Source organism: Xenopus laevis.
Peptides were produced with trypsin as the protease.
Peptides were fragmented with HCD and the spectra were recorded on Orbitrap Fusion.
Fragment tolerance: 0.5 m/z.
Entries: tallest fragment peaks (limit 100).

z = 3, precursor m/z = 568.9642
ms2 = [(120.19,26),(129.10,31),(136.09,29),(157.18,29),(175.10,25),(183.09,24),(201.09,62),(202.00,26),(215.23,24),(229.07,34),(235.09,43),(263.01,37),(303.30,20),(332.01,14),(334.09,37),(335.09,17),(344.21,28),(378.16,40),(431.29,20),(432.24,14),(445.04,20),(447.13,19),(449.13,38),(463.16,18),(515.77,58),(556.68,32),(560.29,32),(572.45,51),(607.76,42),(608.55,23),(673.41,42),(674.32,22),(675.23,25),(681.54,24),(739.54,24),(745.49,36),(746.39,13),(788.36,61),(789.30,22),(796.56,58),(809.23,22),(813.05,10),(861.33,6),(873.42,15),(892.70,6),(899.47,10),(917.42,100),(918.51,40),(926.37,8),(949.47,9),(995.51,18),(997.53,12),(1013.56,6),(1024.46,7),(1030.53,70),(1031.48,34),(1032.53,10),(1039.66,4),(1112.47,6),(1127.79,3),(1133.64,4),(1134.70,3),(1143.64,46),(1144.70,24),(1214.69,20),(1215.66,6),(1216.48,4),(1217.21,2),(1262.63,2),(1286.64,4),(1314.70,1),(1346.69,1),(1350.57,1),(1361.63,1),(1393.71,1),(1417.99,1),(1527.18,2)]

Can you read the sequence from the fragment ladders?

Precursor m/z 568.9642, charge 3+, neutral mass 1703.871 Da.

y ions read from the C-terminal end; the starting point is water plus a proton (19.018):
y1 175.10: +156.08 = R
y2 303.30: +128.20 = K/Q
y3 431.29: +127.99 = K/Q
y4 560.29: +129.00 = E
y5 673.41: +113.12 = L/I
y(n) 1030.53: +357.12 = residues left unassigned
y(n) 1143.64: +113.11 = L/I
y(n) 1214.69: +71.05 = A
y(n) 1361.63: +146.94 = F
Delta mass, final y ion to intact peptide (MH+): 343.25 = residues left unassigned

Reading from the N-terminal end, the b series starts at a proton (1.007):
b2 229.07: +228.06 = a gap that fits D + L/I, or E + V, or M + P, or N + N (order open)
b3 344.21: +115.14 = D
b(n) 675.23: +331.02 = residues left unassigned

That gives [gap 228.06]DFAL[gap 357.12]LE(K/Q)(K/Q)R; these steps do not settle the rest. L stands for leucine or isoleucine, which have the same mass.

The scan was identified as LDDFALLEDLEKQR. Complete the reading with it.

228.06 Da is LD, whose residues add up to 228.111.
357.12 Da is LED, whose residues add up to 357.154.
Total: 1703.873 Da calculated, 1703.871 Da from the precursor.

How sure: 99%
Annotation: [(175.10, "y(1)"), (303.30, "y(2)"), (431.29, "y(3)"), (560.29, "y(4)"), (673.41, "y(5)"), (1030.53, "y(8)"), (515.77, "y(8)²⁺"), (1143.64, "y(9)"), (572.45, "y(9)²⁺"), (1214.69, "y(10)"), (607.76, "y(10)²⁺"), (1361.63, "y(11)"), (681.54, "y(11)²⁺"), (796.56, "y(13)²⁺"), (229.07, "b(2)"), (344.21, "b(3)"), (675.23, "b(6)"), (1013.56, "y(8)-NH3"), (201.09, "a(2)"), (463.16, "a(4)"), (788.36, "y(6) or b(7)"), (899.47, "b(8)-H2O or y(7)-H2O"), (917.42, "y(7) or b(8)"), (120.19, "imm. F"), (674.32, "y(5)+i"), (1031.48, "y(8)+i"), (1144.70, "y(9)+i"), (1215.66, "y(10)+i")]